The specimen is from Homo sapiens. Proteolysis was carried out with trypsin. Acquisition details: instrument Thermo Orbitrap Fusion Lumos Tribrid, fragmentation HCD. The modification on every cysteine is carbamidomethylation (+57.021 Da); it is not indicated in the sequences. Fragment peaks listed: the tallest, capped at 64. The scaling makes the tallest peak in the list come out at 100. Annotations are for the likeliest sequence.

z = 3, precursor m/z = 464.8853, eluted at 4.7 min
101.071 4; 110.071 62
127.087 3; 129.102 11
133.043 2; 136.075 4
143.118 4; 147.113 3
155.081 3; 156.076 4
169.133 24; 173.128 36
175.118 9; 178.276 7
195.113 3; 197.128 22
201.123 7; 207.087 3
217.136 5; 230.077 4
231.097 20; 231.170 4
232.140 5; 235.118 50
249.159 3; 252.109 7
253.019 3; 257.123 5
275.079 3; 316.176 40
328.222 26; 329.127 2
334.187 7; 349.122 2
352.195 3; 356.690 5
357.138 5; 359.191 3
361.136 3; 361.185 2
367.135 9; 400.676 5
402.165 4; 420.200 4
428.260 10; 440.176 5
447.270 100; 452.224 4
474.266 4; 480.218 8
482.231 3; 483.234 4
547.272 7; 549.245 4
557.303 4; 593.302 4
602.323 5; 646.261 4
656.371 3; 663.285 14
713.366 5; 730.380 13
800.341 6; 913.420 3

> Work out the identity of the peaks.
y1 +R	175.118
y3 +NM	420.200
y4 +E	549.245
y5 +N	663.285
y6 +H	800.341
y6^2	400.676
y7 +I	913.420
b2 +HN	252.109
b3 +D	367.135
b4 +I	480.218
b5 +I	593.302
y5-NH3	646.261
b3-H2O	349.122
a4	452.224
immonium H	110.071

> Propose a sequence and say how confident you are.
* HNDIIHNENMR (confident, 99%)